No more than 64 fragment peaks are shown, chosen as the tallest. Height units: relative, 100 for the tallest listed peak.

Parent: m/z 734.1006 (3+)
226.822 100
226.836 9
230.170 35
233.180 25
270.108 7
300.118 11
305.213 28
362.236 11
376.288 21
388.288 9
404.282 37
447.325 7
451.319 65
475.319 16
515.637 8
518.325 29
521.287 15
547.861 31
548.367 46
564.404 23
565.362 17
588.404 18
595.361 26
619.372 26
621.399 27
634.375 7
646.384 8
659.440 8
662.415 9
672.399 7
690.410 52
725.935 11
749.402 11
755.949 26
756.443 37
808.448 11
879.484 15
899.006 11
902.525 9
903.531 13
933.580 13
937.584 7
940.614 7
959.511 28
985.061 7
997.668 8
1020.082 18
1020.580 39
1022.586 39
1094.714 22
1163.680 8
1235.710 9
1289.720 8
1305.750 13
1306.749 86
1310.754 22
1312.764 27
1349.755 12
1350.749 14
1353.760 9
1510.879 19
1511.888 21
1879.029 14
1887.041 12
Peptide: [+304.2071]-VNTAPGDFPGGK[+304.2071]K[+304.2071] [0.99]
PTMs: a TMTpro tag on the N-terminus, a TMTpro tag on K12 and a TMTpro tag on K13
Calculated monoisotopic mass: 2199.2833 Da
Precursor mass error: -1.5 ppm
Intensity explained: 38%
Bonds covered: 8 of 12
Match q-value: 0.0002
Stretches of unproven order: P5-D7, G10-K12
Fragment ions: {"int PGD": 270.108, "whole tag": 305.213, "a1": 376.288, "b1": 404.282, "y1": 451.319, "b2": 518.325, "y5++": 547.861, "b3": 619.372, "y6++": 621.399, "a4": 662.415, "b4-H2O": 672.399, "b4": 690.410, "y9++": 755.949, "y9++ M+1": 756.443, "y12++": 899.006, "b7": 959.511, "y4": 997.668, "y5": 1094.714, "y9": 1510.879, "y9 M+1": 1511.888}
Apparently also in the isolation window: [+304.2071]-GLLAQDNK[+304.2071] (2+, m/z 733.94): b2 475.319, y2 565.362, b3 588.404, b4 659.440, y4 808.448, y5 879.484, b6 902.525

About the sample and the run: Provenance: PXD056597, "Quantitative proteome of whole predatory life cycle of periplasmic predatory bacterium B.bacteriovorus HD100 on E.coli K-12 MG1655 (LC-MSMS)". Sample source (organism): Bdellovibrio bacteriovorus HD100. Conditions of this sample: strain: HD100 and K-12 MG1655; material: cell pellet; genotype: wild type; medium: Ca/HEPES buffer. Protease: trypsin. The data come from Orbitrap Fusion Lumos.